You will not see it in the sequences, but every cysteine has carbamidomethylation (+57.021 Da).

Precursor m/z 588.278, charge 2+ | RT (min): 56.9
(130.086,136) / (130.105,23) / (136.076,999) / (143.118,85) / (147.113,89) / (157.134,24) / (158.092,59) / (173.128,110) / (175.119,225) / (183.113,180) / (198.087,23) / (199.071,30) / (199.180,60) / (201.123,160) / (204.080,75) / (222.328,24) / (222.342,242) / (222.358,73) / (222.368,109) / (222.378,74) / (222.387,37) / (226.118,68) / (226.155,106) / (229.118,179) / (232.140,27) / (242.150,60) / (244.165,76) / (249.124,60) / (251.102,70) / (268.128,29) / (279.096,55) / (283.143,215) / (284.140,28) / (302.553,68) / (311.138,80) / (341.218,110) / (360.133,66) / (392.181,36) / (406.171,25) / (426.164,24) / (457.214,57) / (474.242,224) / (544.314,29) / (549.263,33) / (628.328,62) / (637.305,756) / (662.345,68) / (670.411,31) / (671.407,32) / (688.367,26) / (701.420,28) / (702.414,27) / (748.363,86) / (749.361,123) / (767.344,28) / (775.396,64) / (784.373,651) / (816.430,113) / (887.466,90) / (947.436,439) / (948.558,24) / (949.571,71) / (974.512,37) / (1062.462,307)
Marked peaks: 136.076: Imm-Y | 637.305: y5 | 784.373: y6 | 947.436: y7 | 1062.462: y8 | 175.119: y1 | 474.242: y4 | 283.143: internal YF-CO | 229.118: b2 | 201.123: a2 | 311.138: internal YF | 251.102: internal DY-CO | 158.092: y1-NH3 | 457.214: y4-NH3 | 279.096: internal DY | 392.181: b3 | 767.344: y6-NH3 | 232.140: y2 | 406.171: internal YNQ | 426.164: internal DYF
Best hit: LDYFYNQGR, 99%
Modified residues: none; Formula: C54H74N14O16; Calculated mass: 1174.5407 Da; Matched intensity: 61%; Backbone bonds with an ion: 7 of 8; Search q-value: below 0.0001; Taxon: Cajanus cajan; Measured neutral mass: 1174.541 Da

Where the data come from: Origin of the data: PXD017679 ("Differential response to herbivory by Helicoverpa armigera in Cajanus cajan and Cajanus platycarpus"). Derived from Cajanus cajan. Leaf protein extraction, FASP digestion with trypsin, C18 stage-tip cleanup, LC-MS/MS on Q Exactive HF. The sample: material: leaf. Protein digestion was performed with trypsin. Instrument = Q Exactive HF.